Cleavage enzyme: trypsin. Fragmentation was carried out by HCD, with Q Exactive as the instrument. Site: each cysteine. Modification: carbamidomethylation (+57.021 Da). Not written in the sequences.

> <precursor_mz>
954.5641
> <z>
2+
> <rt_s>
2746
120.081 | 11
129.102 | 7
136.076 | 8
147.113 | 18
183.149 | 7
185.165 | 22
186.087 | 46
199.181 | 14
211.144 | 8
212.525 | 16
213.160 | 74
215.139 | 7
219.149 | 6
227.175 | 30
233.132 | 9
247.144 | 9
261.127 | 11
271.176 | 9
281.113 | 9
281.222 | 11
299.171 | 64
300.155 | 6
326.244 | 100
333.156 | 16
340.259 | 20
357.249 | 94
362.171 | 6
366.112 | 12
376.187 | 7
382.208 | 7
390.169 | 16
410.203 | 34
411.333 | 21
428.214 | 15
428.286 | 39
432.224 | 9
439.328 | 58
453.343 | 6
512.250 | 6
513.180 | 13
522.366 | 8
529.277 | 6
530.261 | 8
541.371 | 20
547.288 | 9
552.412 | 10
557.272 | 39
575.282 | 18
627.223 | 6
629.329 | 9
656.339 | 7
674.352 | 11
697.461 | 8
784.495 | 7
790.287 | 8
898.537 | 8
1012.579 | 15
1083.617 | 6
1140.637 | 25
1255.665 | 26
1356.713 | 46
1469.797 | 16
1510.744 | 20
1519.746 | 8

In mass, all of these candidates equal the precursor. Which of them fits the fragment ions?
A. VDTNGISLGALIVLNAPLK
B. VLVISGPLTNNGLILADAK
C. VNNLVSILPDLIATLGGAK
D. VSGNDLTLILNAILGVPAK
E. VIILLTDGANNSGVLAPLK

The answer is VIILLTDGANNSGVLAPLK, option E.

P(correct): 99%
Explained peaks: 147.113 = y1 | 357.249 = y3 | 428.286 = y4 | 541.371 = y5 | 697.461 = y7 | 784.495 = y8 | 898.537 = y9 | 1012.579 = y10 | 1083.617 = y11 | 1140.637 = y12 | 1255.665 = y13 | 1356.713 = y14 | 1469.797 = y15 | 213.160 = b2 | 326.244 = b3 | 439.328 = b4 | 552.412 = b5 | 129.102 = y1-H2O | 185.165 = a2 | 411.333 = a4 | 183.149 = internal-PL-CO | 186.087 = internal-AN | 199.181 = internal-II-CO | 211.144 = internal-PL | 215.139 = internal-LT | 227.175 = internal-II | 340.259 = internal-IIL | 453.343 = internal-IILL